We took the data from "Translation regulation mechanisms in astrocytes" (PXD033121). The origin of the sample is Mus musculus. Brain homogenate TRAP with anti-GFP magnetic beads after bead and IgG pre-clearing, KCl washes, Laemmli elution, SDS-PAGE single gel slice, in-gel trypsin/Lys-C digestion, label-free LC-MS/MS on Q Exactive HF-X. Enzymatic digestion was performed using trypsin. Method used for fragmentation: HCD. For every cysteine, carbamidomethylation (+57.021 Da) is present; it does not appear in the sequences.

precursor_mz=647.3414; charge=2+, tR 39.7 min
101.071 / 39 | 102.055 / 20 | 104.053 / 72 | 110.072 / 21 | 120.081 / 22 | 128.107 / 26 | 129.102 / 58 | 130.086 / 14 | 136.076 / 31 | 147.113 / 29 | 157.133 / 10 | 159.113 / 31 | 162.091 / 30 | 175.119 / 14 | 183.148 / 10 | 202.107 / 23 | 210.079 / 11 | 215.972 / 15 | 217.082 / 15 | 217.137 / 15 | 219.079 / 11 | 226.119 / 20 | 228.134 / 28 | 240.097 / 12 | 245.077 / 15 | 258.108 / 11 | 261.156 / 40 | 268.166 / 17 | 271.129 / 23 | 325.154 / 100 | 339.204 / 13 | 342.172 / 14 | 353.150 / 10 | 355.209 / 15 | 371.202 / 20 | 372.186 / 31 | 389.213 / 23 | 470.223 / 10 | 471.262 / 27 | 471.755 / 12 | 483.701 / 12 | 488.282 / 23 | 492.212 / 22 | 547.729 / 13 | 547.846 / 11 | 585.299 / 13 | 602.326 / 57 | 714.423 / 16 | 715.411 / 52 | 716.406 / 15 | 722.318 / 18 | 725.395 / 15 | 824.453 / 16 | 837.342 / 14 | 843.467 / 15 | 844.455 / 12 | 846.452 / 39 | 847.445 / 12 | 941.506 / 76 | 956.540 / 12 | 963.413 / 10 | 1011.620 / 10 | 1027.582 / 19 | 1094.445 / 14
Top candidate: (+42.01)-LDAQVQELHAK (35%)
Observed mass: 1292.668 Da
Fragment ions: 101.071 = Imm-Q, 102.055 = Imm-E, 110.072 = Imm-H, 128.107 = a1, 129.102 = y1-H2O, 130.086 = y1-NH3, 147.113 = y1, 271.129 = b2, 355.209 = y3, 470.223 = b4, 725.395 = y6, 824.453 = y7